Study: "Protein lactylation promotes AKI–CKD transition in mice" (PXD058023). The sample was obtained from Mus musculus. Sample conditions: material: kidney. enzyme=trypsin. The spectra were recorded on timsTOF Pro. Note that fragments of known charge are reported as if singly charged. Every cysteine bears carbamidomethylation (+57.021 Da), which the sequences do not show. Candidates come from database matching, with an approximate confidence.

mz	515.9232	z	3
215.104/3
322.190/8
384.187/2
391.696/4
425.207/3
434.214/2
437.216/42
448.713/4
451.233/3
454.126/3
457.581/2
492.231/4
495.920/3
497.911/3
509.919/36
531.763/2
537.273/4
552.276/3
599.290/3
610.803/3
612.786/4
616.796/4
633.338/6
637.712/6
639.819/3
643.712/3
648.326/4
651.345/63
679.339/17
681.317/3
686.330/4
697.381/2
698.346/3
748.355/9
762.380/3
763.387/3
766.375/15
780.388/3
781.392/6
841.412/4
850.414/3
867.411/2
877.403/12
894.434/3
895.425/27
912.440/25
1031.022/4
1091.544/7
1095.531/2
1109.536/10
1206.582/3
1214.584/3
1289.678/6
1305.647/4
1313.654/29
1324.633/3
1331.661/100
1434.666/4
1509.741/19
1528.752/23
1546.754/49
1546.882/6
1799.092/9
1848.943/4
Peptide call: DVVHIDSEK[hydroxyisobutyryl]DFR
P(correct): 0.90
Alternatives: nothing close
PTMs: hydroxyisobutyrylation on K9 | Elemental formula: C67H104N18O24 | Mass error: +0.4 ppm | Share of listed intensity explained: 64% | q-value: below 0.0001 | From protein: Protein disulfide-isomerase A5 (Pdia5, Q921X9) | Location: 150-161 | Protein's organism: Mus musculus
What each peak is: 322.19 (y2); 437.22 (y3); 651.35 (y4); 780.39 (y5); 867.41 (y6); 434.21 (y6++); 1095.53 (y8); 616.80 (y9++); 1331.66 (y10); 215.10 (b2); 451.23 (b4); 679.34 (b6); 766.38 (b7); 895.43 (b8); 1109.54 (b9); 612.79 (b10++); 686.33 (b11++); 633.34 (y4-H2O); 762.38 (y5-H2O); 425.21 (y6-H2O++); 1214.58 (y9-H2O); 1313.65 (y10-H2O); 748.36 (b7-H2O); 877.40 (b8-H2O); 1091.54 (b9-H2O); 1206.58 (b10-H2O); 509.92 (precursor-H2O+++)